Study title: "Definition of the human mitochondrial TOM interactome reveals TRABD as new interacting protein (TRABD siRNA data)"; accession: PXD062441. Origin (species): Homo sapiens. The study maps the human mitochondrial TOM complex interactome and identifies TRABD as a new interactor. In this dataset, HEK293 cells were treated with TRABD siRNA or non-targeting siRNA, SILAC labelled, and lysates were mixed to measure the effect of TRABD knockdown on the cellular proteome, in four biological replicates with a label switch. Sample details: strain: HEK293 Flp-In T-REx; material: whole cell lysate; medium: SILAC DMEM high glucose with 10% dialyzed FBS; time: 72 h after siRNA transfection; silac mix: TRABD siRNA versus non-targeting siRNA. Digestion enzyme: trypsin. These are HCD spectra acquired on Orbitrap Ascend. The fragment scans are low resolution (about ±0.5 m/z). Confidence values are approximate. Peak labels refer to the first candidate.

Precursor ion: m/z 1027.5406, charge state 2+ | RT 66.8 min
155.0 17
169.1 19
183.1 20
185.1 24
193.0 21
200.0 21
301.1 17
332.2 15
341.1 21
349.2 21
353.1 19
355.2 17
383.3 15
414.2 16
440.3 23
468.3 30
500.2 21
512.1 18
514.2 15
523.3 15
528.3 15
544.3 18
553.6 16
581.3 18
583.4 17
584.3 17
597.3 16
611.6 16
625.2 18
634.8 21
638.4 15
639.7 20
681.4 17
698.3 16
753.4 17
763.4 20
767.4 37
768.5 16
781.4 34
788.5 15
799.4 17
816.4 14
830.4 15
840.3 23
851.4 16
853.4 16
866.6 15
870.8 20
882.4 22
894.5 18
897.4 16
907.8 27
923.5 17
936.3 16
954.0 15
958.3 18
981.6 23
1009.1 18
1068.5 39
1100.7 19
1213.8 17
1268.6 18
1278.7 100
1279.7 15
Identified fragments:
185.1,y1
332.2,y2
414.2,y3-NH3
544.3,y4
698.3,a7
870.8,y7
1100.7,y9
1213.8,y10
Interpretation: VIEVGNNDIDDVNIIVFR[+10.0083] - 50%